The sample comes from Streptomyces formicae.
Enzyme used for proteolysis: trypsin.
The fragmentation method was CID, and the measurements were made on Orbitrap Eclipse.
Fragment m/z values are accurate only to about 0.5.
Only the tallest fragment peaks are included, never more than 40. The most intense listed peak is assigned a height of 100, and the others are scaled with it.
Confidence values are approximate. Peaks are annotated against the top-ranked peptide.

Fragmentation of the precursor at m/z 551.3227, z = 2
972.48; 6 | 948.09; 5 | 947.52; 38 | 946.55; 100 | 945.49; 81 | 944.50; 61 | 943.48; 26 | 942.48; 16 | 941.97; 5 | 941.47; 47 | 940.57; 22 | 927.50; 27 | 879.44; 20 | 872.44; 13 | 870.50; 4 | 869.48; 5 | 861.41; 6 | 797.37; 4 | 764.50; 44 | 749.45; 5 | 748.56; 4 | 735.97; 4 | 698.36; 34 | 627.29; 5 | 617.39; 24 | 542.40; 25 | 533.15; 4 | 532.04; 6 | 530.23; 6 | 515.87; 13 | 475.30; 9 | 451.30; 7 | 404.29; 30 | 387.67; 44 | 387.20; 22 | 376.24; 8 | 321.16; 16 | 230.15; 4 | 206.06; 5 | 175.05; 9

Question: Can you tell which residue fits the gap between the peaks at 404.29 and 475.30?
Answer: That is a gap of 71.01, so it matches alanine (A) (residue mass 71.04).

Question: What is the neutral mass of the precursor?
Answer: First m/z − 1.00728, then × 2: 1100.631 Da.

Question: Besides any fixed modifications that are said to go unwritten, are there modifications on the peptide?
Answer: Yes, it bears a TMTpro tag on the N-terminus.

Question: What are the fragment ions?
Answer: 175.05 (y1); 627.29 (y5); 698.36 (y6); 404.29 (b1); 475.30 (b2); 617.39 (b4); 764.50 (b5); 927.50 (b6); 321.16 (y2-NH3); 376.24 (a1); 542.40 (precursor-H2O(2+))

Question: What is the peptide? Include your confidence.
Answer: (+304.21)-VAAAFYR
Match probability: 0.99

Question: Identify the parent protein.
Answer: Alpha-N-acetylglucosaminidase (KY5_6565c, A0A291QJF1), residues 292 to 298.

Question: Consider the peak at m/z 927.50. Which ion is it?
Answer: m/z 927.50 corresponds to b6, i.e. the first 6 residues (VAAAFY), charge 1+.